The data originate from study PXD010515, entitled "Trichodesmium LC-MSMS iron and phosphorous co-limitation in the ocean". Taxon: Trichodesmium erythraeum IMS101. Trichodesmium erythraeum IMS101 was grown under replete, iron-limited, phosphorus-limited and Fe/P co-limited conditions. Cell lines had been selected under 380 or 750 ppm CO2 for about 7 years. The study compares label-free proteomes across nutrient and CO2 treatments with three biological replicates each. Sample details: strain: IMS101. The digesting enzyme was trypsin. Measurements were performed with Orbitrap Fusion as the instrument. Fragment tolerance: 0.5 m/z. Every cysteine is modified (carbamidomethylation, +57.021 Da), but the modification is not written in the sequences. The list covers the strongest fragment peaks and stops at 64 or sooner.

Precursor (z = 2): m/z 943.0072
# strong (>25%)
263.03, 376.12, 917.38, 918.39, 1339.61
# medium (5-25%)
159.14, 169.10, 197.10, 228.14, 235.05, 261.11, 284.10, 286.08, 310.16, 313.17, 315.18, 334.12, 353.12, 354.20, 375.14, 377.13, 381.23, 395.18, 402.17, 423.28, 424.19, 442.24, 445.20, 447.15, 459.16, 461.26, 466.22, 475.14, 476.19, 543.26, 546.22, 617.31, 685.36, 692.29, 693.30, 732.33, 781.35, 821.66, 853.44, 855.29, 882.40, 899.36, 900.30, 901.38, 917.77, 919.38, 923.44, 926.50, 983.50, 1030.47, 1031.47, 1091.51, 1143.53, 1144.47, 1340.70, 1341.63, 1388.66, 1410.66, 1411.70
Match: DFLVAPVLLPQSETNGGK 99%
Modified residues: none; Monoisotopic mass: 1883.9993 Da; Backbone bonds with an ion: 11 of 17; Species: Trichodesmium erythraeum; Order not fixed by the main ion series: D1-F2, P6-V7, P10-Q11, S12-E13, G16-K18
Fragment matches:
- y9, 917.38
- b3, 376.12
- b2, 263.03
- y13, 1339.61
- a2, 235.05
- y9-NH3, 900.30
- y13 iso1, 1340.70
- b4, 475.14
- y10, 1030.47
- y7, 692.29
- y11, 1143.53
- a4, 447.15
- y5, 476.19
- y3, 261.11
- b8, 855.29
- b3 iso1, 377.13
- y14, 1410.66
- y4, 375.14
- y9-H2O, 899.36
- y9-NH3 iso1, 901.38
- y10 iso1, 1031.47
- y7 iso1, 693.30
- b5, 546.22
- y11 iso1, 1144.47